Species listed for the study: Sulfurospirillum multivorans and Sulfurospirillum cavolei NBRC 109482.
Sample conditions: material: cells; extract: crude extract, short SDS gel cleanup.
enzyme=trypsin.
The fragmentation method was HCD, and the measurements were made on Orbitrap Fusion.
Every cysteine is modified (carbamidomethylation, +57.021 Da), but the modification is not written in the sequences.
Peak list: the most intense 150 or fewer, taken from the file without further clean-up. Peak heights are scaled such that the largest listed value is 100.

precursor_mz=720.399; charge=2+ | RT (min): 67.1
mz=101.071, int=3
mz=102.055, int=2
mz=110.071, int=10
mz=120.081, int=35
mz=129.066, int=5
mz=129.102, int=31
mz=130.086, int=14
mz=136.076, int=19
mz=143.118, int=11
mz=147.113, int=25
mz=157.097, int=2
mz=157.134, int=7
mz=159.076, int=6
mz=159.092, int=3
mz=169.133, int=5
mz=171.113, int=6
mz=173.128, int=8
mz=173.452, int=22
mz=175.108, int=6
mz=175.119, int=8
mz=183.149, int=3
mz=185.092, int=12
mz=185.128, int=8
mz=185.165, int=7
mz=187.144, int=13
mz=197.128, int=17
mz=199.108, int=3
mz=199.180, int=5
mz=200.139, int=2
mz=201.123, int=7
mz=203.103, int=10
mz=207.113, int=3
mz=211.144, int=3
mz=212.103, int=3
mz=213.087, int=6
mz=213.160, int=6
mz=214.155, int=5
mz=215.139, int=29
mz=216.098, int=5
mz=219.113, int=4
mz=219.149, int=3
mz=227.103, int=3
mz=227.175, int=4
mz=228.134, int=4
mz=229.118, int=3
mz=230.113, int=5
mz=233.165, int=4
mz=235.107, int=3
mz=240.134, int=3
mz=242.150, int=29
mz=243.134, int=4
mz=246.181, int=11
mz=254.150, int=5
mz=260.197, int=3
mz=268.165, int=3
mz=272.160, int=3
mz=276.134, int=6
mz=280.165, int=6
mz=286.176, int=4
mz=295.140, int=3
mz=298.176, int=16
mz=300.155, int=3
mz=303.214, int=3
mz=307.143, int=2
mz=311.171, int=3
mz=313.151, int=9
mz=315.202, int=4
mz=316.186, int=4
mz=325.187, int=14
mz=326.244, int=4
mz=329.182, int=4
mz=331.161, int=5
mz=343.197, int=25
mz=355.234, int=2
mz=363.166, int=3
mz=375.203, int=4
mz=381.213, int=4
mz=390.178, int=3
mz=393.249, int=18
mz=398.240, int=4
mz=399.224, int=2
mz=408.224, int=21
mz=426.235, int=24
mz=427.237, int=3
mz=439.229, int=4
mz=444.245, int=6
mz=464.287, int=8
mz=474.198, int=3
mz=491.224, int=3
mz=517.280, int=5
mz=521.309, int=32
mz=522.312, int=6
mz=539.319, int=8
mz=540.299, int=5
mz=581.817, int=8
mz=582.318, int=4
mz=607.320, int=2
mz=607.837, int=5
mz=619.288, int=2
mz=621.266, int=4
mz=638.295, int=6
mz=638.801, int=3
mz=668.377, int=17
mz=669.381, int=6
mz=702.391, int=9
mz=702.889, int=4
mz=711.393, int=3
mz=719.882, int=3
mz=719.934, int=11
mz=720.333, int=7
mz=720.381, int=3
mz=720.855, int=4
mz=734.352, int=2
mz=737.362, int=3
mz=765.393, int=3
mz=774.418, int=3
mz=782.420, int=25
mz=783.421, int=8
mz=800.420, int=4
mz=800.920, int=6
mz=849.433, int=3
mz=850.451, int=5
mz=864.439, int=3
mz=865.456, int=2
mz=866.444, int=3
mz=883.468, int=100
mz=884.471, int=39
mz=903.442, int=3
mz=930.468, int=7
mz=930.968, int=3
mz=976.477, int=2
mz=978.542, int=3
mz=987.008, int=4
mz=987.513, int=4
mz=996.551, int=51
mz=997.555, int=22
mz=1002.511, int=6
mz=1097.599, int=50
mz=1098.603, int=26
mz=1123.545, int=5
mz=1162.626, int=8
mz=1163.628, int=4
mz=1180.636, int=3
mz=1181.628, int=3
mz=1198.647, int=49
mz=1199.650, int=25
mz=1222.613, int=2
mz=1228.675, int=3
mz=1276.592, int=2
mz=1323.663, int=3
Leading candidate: GAITTITNFGAFVK, 99%
Modifications: none | Formula: C67H106N16O19 | Calculated monoisotopic mass: 1438.7820 Da | Bonds covered: 12 of 13 | From protein: SSU ribosomal protein S1p (SMUL_0798, A0AA86AJX6) | Organism: Sulfurospirillum multivorans | Stretches of unproven order: G1-A2
Fragment assignments: 147.113 = y1, 246.181 = y2, 393.249 = y3, 464.287 = y4, 521.309 = y5, 668.377 = y6, 782.420 = y7, 883.468 = y8, 996.551 = y9, 1097.599 = y10, 1198.647 = y11, 129.066 = b2, 242.150 = b3, 343.197 = b4, 444.245 = b5, 129.102 = y1-18, 130.086 = y1-17, 765.393 = y7-17, 865.456 = y8-18, 866.444 = y8-17, 978.542 = y9-18, 540.299 = y10-18^2+, 1180.636 = y11-18, 1181.628 = y11-17, 325.187 = b4-18, 426.235 = b5-18, 539.319 = b6-18, 101.071 = a2, 214.155 = a3, 315.202 = a4, 711.393 = p-18^2+, 157.134 = internal AI-28, 175.108 = internal TT-28, 185.092 = internal TT-18, 185.128 = internal AI, 187.144 = internal IT-28, 197.128 = internal IT-18, 203.103 = internal TT, 215.139 = internal IT, 216.098 = internal TN, 219.113 = internal AF, 268.165 = internal AIT-18, 276.134 = internal FGA, 286.176 = internal AIT, 298.176 = internal ITT-18, 311.171 = internal ITN-18, 316.186 = internal ITT, 329.182 = internal ITN, 363.166 = internal TNF, 375.203 = internal GAFV, 390.178 = internal NFGA, 120.081 = immonium F, 427.237 = b5-18 M+1, 522.312 = y5 M+1, 669.381 = y6 M+1, 783.421 = y7 M+1, 884.471 = y8 M+1, 997.555 = y9 M+1, 1098.603 = y10 M+1, 1199.650 = y11 M+1